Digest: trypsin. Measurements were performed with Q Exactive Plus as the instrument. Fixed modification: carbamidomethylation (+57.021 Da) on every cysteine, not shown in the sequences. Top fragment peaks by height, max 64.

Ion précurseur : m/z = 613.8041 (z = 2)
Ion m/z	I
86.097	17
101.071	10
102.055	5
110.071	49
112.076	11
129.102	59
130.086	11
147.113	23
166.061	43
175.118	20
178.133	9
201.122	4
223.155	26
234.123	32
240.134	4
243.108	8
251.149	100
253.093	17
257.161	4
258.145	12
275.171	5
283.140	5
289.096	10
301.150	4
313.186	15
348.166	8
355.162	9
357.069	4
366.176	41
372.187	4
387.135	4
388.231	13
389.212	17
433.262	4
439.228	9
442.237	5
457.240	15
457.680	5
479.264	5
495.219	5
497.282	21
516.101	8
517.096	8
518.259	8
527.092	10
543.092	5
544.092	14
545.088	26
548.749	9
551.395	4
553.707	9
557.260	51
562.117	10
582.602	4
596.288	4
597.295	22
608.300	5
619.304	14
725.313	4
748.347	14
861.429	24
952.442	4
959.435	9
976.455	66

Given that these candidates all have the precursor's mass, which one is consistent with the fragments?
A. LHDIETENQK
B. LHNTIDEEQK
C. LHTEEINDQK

Candidate A, LHDIETENQK. Totals of matched b and y ions: 14 for A, 6 for B and 6 for C.

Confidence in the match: 0.99
Annotation: 86.10 immonium L/I, 101.07 immonium Q, 102.06 immonium E, 110.07 immonium H, 129.10 y1-H2O, 130.09 y1-NH3, 147.11 y1, 223.16 a2, 243.11 int. NQ, 251.15 b2, 253.09 int. HD, 257.16 y2-H2O, 258.15 y2-NH3, 275.17 y2, 301.15 y5-H2O 2+, 348.17 b3-H2O, 366.18 b3, 372.19 y3-NH3, 389.21 y3, 479.26 b4, 495.22 int. HDIE, 518.26 y4, 548.75 y9-NH3 2+, 557.26 y9 2+, 608.30 b5, 619.30 y5, 748.35 y6, 861.43 y7, 952.44 b8, 959.44 y8-NH3, 976.46 y8